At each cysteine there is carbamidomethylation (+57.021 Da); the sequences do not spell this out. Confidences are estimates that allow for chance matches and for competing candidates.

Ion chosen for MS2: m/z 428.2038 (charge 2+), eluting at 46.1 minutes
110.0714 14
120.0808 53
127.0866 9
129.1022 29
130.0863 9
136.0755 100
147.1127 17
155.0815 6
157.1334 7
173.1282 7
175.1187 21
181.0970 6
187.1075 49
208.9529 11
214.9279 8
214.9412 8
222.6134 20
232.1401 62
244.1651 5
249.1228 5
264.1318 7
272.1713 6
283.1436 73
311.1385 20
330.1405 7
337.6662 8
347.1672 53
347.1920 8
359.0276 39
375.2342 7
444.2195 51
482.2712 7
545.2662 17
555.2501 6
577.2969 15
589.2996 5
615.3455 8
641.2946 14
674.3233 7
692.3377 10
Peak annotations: 175.12 is y1 | 232.14 is y2 | 347.17 is y3 | 444.22 is y4 | 222.61 is y4^2 | 545.27 is y5 | 692.34 is y6 | 311.14 is b2 | 330.14 is y3-17 | 264.13 is y5-18^2 | 674.32 is y6-18 | 337.67 is y6-18^2 | 283.14 is a2 | 249.12 is internal FT | 120.08 is imm(F) | 136.08 is imm(Y)
Possible peptides: {"YFTPN[Deamidated]GR": "secure"}
Modifications: deamidation on N5 | Elemental formula: C39H54N10O12 | Monoisotopic mass: 854.3923 Da | Mass error: +0.9 ppm | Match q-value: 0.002 | Observed mass: 854.393 Da | Order not fixed by the main ion series: none

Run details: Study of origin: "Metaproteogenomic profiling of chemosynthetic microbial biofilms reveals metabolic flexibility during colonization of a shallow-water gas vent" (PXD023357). Digestion: trypsin.